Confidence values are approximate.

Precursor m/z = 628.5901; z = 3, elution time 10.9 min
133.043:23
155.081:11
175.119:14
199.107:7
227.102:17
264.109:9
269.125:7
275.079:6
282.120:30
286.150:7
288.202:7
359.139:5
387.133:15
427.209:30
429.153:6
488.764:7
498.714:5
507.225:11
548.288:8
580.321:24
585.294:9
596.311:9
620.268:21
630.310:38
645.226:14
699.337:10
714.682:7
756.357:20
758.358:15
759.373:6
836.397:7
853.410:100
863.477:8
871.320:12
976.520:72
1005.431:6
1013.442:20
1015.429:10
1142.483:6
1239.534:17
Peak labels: 175.119 y1; 288.202 y2; 585.294 y4; 699.337 y5; 756.357 y6; 853.410 y7; 427.209 y7^2; 1013.442 y8; 507.225 y8^2; 1142.483 y9; 1239.534 y10; 620.268 y10^2; 155.081 b2; 269.125 b3; 429.153 b4; 645.226 b6; 871.320 b8; 498.714 y8-NH3^2; 199.107 internal-EP-CO; 227.102 internal-EP; 275.079 internal-NC[+57.0215]; 387.133 internal-PEC[+57.0215]; 133.043 immonium C(cam)
Likeliest peptide: GPNC[+57.0215]SEPEC[+57.0215]PGNC[+57.0215]HLR - confident, 99%
Mods: carbamidomethylation on C4, carbamidomethylation on C9 and carbamidomethylation on C13 | Formula: C73H114N26O27S3 | Monoisotopic mass: 1882.7509 Da | Precursor mass error: -1.3 ppm | Bonds covered: 12 of 15 | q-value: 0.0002 | Protein's organism: Homo sapiens | Stretches of unproven order: G1-P2, S5-E6, C13-H14

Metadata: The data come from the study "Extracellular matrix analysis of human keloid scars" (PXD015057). Sample from Homo sapiens. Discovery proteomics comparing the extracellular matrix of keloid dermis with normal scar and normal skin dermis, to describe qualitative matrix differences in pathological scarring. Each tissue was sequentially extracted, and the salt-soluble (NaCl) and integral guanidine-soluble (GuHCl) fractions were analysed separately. Sample conditions: material: dermis (de-epithelialized skin); extract: 0.5 M sodium chloride (loosely bound ECM fraction). Cleavage enzyme: trypsin. The instrument used was Q Exactive.